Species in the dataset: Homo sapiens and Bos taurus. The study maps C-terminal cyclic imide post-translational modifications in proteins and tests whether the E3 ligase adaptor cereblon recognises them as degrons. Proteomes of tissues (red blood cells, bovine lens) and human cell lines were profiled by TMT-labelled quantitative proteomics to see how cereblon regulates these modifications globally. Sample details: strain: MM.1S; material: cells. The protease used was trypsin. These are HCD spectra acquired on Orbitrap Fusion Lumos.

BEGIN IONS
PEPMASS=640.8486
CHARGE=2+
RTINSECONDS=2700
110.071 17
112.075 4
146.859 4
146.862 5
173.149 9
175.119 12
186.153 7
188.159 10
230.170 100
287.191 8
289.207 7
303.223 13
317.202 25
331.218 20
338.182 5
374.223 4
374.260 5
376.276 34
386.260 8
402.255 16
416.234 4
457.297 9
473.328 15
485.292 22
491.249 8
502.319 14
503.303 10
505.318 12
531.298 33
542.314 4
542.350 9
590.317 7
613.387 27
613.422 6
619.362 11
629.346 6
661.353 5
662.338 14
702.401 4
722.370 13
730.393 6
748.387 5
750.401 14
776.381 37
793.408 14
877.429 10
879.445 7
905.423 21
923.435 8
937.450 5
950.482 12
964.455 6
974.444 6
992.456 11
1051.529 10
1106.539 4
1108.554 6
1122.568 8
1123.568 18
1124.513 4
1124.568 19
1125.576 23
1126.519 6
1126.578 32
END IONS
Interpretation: [TMT6plex]-TAEMNEK[TMT6plex]
Conf.: confident
Molecular formula: C48[13C]8H95N11[15N]2O18S; Monoisotopic mass: 1279.6848 Da; Precursor error: -1.7 ppm; Share of listed intensity explained: 45%; Backbone bonds with an ion: 6 of 6; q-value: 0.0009
Annotation: cleaved tag = 230.170, b5 = 776.381, y1 = 376.276, b3 = 531.298, b6 = 905.423, b1 = 331.218, b2 = 402.255, y4 = 750.401, b4 = 662.338, a1 = 303.223, y6 = 950.482, y2 = 505.318, y3 = 619.362, a3 = 503.303, a6 = 877.429, y5 = 879.445, a2 = 374.260, a5 = 748.387